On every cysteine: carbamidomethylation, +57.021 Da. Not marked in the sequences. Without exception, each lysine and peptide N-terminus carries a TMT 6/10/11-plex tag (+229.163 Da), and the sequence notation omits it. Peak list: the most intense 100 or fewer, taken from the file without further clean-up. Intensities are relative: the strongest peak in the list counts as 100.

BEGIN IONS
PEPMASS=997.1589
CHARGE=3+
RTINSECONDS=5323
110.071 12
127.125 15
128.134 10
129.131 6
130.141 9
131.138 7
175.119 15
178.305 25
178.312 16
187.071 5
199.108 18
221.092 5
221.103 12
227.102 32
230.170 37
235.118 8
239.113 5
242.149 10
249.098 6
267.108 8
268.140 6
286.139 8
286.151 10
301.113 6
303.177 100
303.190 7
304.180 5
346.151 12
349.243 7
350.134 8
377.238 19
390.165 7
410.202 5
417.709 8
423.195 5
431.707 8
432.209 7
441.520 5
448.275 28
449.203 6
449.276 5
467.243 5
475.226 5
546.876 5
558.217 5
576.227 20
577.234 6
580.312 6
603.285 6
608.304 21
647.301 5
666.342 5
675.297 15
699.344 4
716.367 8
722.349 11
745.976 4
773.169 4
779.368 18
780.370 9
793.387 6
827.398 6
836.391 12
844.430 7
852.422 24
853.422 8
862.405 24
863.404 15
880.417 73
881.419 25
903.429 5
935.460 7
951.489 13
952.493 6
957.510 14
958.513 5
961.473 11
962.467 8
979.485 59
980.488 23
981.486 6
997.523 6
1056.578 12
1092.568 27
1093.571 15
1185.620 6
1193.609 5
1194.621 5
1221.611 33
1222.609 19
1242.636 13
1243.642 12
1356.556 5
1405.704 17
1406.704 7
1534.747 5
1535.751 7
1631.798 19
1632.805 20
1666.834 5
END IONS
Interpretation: FACNGTVIEHPEYGEVIQLQGDQR
How sure: high, 99%
Chemical formula: C127[13C]4H202N35[15N]O42S; Monoisotopic mass: 2988.4603 Da; Intensity explained: 84%; Cleavages seen: 22 of 23; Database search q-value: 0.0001; Observed mass: 2988.455 Da; Residues whose order the peaks leave open: G21-D22
Annotated peaks: y1 (175.119), y2 (303.177), y4 (475.226), y5 (603.285), y6 (716.367), y7 (844.430), y8 (957.510), y9 (1056.578), y10 (1185.620), y11 (1242.636), y12 (1405.704), y13 (1534.747), y14 (1631.798), b1 (377.238), b2 (448.275), b3 (608.304), b4 (722.349), b5 (779.368), b6 (880.417), b7 (979.485), b8 (1092.568), b9 (1221.611), y2-NH3 (286.151), y6-NH3 (699.344), y7-NH3 (827.398), b6-H2O (862.405), b7-H2O (961.473), a1 (349.243), a3 (580.312), a6 (852.422), a7 (951.489), a9 (1193.609), GE internal (187.071), PE-CO internal (199.108), YG internal (221.092), PE internal (227.102), HP internal (235.118), EH-CO internal (239.113), IQ internal (242.149), EH-H2O internal (249.098), EH internal (267.108), GEV internal (286.139), QGD internal (301.113), EYG internal (350.134), PEY internal (390.165), YGEV internal (449.203), PEYGE internal (576.227), PEYGEV internal (675.297), imm H (110.071), tag ion (230.170), reporter (127.125), reporter (128.134), reporter (129.131), reporter (130.141), reporter (131.138), y2 iso1 (304.180), b2 iso1 (449.276), PEYGE internal iso1 (577.234), b5 iso1 (780.370), a6 iso1 (853.422), b6-H2O iso1 (863.404), b6 iso1 (881.419), a7 iso1 (952.493), y8 iso1 (958.513), b7 iso1 (980.488), b7 iso2 (981.486), b8 iso1 (1093.571), a9 iso1 (1194.621), b9 iso1 (1222.609), y11 iso1 (1243.642), y12 iso1 (1406.704), y13 iso1 (1535.751), y14 iso1 (1632.805)

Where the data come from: The biological material was derived from Mus musculus. Conditions of this sample: material: jejunal tissue. The proteins had been digested by trypsin. The mass spectrometer used was Orbitrap Fusion Lumos, with HCD as the fragmentation method.